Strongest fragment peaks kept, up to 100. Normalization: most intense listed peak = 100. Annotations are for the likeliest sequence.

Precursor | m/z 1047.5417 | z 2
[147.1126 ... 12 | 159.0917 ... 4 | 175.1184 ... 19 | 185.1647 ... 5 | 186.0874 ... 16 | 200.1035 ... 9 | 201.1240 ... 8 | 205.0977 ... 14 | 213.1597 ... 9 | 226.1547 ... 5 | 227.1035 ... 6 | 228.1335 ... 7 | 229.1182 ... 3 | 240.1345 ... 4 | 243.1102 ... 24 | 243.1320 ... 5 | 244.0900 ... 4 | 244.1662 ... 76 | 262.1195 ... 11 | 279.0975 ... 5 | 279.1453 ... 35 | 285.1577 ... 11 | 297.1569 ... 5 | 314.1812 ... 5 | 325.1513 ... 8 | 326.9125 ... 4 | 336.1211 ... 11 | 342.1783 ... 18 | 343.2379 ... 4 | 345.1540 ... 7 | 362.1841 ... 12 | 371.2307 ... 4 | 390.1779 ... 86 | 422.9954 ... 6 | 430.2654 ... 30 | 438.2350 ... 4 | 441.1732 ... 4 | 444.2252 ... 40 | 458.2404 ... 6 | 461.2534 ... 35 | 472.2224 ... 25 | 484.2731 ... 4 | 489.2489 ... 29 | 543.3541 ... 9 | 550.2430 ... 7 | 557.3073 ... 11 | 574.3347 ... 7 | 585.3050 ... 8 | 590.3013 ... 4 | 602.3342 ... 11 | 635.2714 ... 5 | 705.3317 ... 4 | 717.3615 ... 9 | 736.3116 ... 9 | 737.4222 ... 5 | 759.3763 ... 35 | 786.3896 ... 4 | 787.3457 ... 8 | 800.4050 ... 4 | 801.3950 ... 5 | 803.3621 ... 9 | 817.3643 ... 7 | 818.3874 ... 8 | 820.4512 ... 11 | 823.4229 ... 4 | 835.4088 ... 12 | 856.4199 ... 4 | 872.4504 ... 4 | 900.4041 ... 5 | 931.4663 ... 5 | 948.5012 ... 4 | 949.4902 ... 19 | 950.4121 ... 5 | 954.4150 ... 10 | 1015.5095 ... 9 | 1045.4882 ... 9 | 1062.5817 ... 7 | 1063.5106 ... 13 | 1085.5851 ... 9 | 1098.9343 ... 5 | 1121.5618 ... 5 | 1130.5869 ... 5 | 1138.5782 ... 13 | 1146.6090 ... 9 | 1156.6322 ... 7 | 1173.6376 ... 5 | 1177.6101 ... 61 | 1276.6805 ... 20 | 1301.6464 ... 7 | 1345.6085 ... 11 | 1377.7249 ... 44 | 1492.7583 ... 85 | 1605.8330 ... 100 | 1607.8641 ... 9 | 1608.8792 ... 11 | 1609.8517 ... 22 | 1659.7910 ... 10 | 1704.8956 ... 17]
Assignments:
mz,ion
147.1126,y1 +K
244.1662,y2 +P
343.2379,y3 +V
430.2654,y4 +S
543.3541,y5 +I
820.4512,y7 +NY
949.4902,y8 +E
1062.5817,y9 +I
1177.6101,y10 +D
1276.6805,y11 +V
1377.7249,y12 +T
1492.7583,y13 +D
1605.8330,y14 +L
1704.8956,y15 +V
205.0977,b2 +FG
262.1195,b3 +G
390.1779,b4 +Q
489.2489,b5 +V
602.3342,b6 +L
717.3615,b7 +D
226.1547,y2-H2O
472.2224,b5-NH3
585.3050,b6-NH3
800.4050,b8-H2O
362.1841,a4
461.2534,a5
574.3347,a6
185.1647,internal-VL-CO
186.0874,internal-GQ
201.1240,internal-TV
213.1597,internal-VL
228.1335,internal-QV
229.1182,internal-LD
243.1102,internal-GGQ
243.1320,internal-IE
285.1577,internal-GQV
342.1783,internal-GGQV
Suggested sequence: FGGQVLDTVDIENYISVPK
Certainty: 99%
Other candidates: none
Molecular formula: C95H148N22O31; Precursor mass error: +0.4 ppm; Intensity explained: 62%; Bond coverage: 16 of 18; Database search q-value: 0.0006; Observed mass: 2093.069 Da; Order taken from the database: F1-G2, N13-Y14

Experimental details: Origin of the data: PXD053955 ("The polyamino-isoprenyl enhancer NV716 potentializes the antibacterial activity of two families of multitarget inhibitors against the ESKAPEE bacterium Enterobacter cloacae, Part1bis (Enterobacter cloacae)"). Source species: Enterobacter cloacae. The sample: strain: ATCC 23355; material: cell lysate; extract: streptavidin enrichment of click-labelled proteins. Digested with trypsin. The spectra were recorded on Q Exactive Plus. Fragment peaks have been charge-reduced to 1+ wherever their charge could be determined.